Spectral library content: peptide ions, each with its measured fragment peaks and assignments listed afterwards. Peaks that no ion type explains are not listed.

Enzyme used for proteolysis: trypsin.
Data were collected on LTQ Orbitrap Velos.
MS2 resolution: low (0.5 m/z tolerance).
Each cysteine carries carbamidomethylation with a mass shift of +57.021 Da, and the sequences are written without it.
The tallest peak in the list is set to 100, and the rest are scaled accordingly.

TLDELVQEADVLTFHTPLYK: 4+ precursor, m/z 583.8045
215.2 7 = b2
503.9 12 = y8++
548.8 22 = b10-H2O++ or y14-H2O+++
554.6 68 = y14+++
572.2 68 = b5
573.4 15 = b5 13C
610.1 12 = y10++
653.4 17 = b6-H2O
667.5 59 = y11++
671.4 33 = b6
672.3 10 = b6 13C
702.7 46 = y12++
758.5 8 = y6
767.6 100 = y13++
799.4 6 = b7
831.6 85 = y14++
928.4 10 = b8
Assignment confidence: very high

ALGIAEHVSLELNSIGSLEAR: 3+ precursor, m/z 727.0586
375.2 13 = y3
488.3 18 = y4
561.1 28 = b11++
575.4 25 = y5
576.4 11 = y5 13C
614.4 12 = y6-H2O
617.5 27 = b12++
632.4 100 = y6
633.4 32 = y6 13C
664.4 12 = a7
674.6 19 = b13++
745.4 27 = y7
746.5 15 = y7 13C
774.7 34 = b15++
846.7 17 = b17++
903.2 14 = b18++
946.6 19 = y9
947.5 12 = y9 13C
967.8 19 = b19++
Assignment confidence: very high